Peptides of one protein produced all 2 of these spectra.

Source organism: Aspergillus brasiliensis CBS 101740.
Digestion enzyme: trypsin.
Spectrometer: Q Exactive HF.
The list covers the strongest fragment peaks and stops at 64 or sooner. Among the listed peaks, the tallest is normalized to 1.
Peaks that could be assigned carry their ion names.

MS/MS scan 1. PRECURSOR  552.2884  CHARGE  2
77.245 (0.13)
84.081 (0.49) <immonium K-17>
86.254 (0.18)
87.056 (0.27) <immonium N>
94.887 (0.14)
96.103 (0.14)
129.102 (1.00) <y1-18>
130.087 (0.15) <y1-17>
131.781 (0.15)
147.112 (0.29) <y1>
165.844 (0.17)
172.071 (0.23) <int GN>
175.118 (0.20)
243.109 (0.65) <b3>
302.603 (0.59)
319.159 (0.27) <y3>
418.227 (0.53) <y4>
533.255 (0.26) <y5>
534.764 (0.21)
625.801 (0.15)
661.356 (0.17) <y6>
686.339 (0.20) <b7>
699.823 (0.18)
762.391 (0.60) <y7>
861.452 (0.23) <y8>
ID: AGNVTKDVGDK
Match confidence: firm, 99%
Close rivals: -

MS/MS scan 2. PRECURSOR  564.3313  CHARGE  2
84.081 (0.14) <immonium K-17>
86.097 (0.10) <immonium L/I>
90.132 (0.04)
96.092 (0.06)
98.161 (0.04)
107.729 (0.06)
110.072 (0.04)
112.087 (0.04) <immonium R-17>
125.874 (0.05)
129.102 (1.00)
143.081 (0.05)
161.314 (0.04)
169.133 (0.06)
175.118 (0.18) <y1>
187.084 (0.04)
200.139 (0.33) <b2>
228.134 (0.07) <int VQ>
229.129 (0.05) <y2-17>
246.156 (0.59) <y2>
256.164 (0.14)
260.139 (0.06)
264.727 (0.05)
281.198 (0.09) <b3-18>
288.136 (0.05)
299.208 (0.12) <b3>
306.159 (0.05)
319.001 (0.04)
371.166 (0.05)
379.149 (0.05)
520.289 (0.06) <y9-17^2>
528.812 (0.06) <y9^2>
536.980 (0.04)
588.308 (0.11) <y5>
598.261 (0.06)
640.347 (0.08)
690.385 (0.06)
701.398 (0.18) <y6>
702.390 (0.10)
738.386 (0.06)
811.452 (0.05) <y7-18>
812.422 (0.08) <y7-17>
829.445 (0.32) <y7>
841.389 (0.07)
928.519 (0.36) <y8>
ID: AKVQLNLDAR
Match confidence: firm, 99%
Close rivals: -

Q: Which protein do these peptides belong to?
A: Uncharacterized protein (ASPBRDRAFT_191808, A0A1L9UV60).

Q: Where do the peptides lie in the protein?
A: AGNVTKDVGDK (117-127), AKVQLNLDAR (173-182).

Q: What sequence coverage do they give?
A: 11% (21 of 192 residues).